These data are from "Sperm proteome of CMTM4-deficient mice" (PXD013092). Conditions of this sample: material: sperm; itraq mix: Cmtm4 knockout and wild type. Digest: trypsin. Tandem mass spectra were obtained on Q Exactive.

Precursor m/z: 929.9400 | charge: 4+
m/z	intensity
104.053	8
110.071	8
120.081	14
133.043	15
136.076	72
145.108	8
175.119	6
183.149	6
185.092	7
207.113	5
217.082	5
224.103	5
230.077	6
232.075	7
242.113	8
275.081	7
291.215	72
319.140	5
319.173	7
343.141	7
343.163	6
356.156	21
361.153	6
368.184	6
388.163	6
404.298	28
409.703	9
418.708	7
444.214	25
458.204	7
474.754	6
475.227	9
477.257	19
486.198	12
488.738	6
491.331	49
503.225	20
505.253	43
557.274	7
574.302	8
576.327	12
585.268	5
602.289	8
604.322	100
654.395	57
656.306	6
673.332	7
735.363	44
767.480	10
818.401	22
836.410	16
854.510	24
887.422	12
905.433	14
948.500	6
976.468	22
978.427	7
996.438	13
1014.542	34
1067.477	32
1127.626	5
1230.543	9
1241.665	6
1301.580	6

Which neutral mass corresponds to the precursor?
3715.731 Da, i.e. (m/z − 1.00728) × 4.

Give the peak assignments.
291.215 = y1, 404.298 = y2, 491.331 = y3, 654.395 = y4, 767.480 = y5, 854.510 = y6, 1014.542 = y7, 1127.626 = y8, 1241.665 = y9, 319.173 = b2, 505.253 = b3, 604.322 = b4, 735.363 = b5, 836.410 = b6, 996.438 = b7, 1067.477 = b8, 1230.543 = b9, 1301.580 = b10, 818.401 = b6-H2O, 978.427 = b7-H2O, 477.257 = a3, 576.327 = a4, 185.092 = int(PS), 224.103 = int(PSG-H2O), 230.077 = int(DN), 232.075 = int(C[+57.0215]A), 242.113 = int(PSG), 275.081 = int(C[+57.0215]GG), 319.140 = int(GNF), 343.141 = int(IC[+57.0215]S-H2O), 343.163 = int(LDN), 356.156 = int(PSGN), 361.153 = int(IC[+57.0215]S), 388.163 = int(NIC[+57.0215]), 503.225 = int(PSGNF), 104.053 = M immonium, 120.081 = F immonium, 133.043 = C(cam) immonium, 136.076 = Y immonium, 145.108 = whole tag

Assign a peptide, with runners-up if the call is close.
[+144.1021]-SSWVMTC[+57.0215]AYAPSGNFVAC[+57.0215]GGLDNIC[+57.0215]SIYSLK[+144.1021]
Probability: 0.99